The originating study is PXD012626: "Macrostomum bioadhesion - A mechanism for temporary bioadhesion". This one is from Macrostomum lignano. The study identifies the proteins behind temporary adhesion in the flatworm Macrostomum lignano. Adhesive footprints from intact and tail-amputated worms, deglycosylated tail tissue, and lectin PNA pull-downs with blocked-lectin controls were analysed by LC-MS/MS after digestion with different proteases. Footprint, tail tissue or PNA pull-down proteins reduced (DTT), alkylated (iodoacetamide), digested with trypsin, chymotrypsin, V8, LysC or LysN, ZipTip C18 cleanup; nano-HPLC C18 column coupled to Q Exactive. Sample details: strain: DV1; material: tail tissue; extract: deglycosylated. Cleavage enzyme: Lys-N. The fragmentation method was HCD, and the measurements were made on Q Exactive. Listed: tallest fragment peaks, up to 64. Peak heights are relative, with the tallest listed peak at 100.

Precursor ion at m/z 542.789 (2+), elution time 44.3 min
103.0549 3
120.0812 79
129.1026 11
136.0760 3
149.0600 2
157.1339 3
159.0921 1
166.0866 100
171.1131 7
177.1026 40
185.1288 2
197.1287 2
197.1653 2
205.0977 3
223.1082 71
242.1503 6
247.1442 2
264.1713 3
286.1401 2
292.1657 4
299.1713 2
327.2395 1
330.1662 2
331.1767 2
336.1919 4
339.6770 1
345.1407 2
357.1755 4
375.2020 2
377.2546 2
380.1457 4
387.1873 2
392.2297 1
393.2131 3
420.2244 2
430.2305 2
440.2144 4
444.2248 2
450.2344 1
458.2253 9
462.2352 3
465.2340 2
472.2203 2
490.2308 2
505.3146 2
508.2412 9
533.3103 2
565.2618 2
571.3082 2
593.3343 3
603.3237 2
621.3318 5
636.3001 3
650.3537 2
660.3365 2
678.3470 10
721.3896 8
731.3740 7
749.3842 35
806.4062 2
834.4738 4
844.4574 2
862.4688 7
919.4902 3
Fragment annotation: y1 +F = 166.0866 | y2 +G = 223.1082 | y3 +I = 336.1919 | b2 +KY = 292.1657 | b3 +T = 393.2131 | b4 +D = 508.2412 | b5 +I = 621.3318 | b6 +G = 678.3470 | b6^2 = 339.6770 | b7 +A = 749.3842 | b8 +I = 862.4688 | b9 +G = 919.4902 | y2-H2O = 205.0977 | b4-H2O = 490.2308 | b6-H2O = 660.3365 | b7-H2O = 731.3740 | b8-H2O = 844.4574 | a2 = 264.1713 | a5 = 593.3343 | a6 = 650.3537 | a7 = 721.3896 | a8 = 834.4738 | internal-AI-CO = 157.1339 | internal-IG = 171.1131 | internal-AI = 185.1288 | internal-IGA = 242.1503 | internal-DIG = 286.1401 | internal-GAIG = 299.1713 | internal-TDI = 330.1662 | internal-DIGA = 357.1755 | internal-YTD = 380.1457 | internal-TDIG = 387.1873 | imm(F) = 120.0812 | imm(Y) = 136.0760
Top candidate: KYTDIGAIGF - very high, 99%
Mods: none
Calculated mass: 1083.5601 Da
Intensity explained: 78%
Cleavages seen: 8 of 9
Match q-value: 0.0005
Termini: one end was not made by the enzyme